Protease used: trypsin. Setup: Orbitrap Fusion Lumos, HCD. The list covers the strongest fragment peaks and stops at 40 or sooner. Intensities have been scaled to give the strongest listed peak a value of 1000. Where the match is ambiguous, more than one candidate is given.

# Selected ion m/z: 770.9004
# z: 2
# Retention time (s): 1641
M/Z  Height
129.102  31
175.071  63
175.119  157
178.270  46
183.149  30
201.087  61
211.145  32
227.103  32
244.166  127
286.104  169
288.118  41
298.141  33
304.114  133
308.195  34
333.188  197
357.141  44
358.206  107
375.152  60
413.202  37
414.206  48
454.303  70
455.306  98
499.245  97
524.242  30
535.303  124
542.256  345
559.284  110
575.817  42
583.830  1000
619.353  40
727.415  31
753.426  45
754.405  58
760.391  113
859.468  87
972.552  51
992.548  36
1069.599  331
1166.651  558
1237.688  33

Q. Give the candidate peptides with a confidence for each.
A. SSEAPPLVNEDVKR - high

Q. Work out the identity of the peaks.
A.
175.119,y1 +R
760.391,y6
859.468,y7 +V
972.552,y8 +L
1069.599,y9 +P
535.303,y9++
1166.651,y10 +P
583.830,y10++
1237.688,y11 +A
619.353,y11++
175.071,b2 +SS
304.114,b3 +E
375.152,b4 +A
286.104,b3-H2O
357.141,b4-H2O
183.149,internal PL-CO
201.087,internal EA
211.145,internal PL
288.118,internal SEA
298.141,internal EAP
308.195,internal PPL

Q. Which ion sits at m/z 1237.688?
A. That's y11 at m/z 1237.688, in other words the last 11 residues (APPLVNEDVKR), charge 1+.

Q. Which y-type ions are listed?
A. y1, y6, y7, y8, y9, y10 and y11.

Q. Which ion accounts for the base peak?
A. The ion observed at m/z 583.830 is y10++. It represents the last 10 residues (PPLVNEDVKR), charge 2+.

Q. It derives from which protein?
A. Dolichyl-diphosphooligosaccharide--protein glycosyltransferase subunit 1 (Rpn1, Q91YQ5), residues 26 to 39.